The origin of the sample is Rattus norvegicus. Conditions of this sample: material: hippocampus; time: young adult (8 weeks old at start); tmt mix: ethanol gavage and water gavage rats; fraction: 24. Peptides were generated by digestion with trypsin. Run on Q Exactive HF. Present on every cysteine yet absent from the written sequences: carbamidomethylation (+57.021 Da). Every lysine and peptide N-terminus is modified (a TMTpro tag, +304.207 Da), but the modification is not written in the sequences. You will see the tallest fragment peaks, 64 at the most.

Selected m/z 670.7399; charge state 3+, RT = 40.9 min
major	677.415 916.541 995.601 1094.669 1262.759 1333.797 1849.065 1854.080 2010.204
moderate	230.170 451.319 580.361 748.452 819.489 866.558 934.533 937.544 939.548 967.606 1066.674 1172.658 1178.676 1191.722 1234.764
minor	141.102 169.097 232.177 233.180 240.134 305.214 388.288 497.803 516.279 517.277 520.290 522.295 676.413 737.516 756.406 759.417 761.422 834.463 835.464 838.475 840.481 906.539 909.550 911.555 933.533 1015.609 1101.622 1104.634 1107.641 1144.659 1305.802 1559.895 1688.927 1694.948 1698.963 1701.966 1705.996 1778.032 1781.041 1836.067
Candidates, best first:
#1 KEEVPAAPEK (99%)
Chemical formula: C72[13C]21H155N15[15N]6O26; Calculated mass: 2009.1979 Da; Precursor mass error: -0.0 ppm; Intensity explained: 68%; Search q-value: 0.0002; From protein: Neurofilament heavy polypeptide (Nefh, P16884); Residues: 993-1002; Measured neutral mass: 2009.198 Da; Order not fixed by the main ion series: none
Fragment ions:
141.102: internal PA-CO
169.097: internal PA
240.134: internal PAA
305.214: tag ion
451.319: y1
580.361: y2
677.415: y3
737.516: b1
748.452: y4
819.489: y5
866.558: b2
916.541: y6
967.606: a3
995.601: b3
1015.609: y7
1066.674: a4
1094.669: b4
1144.659: y8
1191.722: b5
1234.764: a6
1262.759: b6
1305.802: a7
1333.797: b7
1559.895: b9
2010.204: prec